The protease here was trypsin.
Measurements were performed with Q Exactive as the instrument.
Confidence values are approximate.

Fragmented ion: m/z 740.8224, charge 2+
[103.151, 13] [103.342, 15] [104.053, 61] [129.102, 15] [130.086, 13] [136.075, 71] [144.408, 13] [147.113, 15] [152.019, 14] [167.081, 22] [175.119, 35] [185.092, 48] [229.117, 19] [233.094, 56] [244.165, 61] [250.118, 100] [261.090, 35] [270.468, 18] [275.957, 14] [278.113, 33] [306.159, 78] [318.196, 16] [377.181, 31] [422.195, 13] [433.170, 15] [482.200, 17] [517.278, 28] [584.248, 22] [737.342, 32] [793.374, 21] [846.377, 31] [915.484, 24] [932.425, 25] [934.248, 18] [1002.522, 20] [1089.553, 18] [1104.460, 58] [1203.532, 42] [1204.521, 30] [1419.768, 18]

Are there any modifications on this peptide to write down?
No, nothing to report.

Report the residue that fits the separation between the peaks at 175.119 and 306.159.
The match is methionine (M): gap 131.040, residue mass 131.040.

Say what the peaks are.
175.12 = y1 | 306.16 = y2 | 584.25 = y4 | 846.38 = y6 | 1104.46 = y8 | 1203.53 = y9 | 278.11 = b2 | 377.18 = b3 | 250.12 = a2 | 229.12 = int. VE | 104.05 = immonium M | 136.08 = immonium Y

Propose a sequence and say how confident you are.
NYVEEYVYDMR, secure, 99%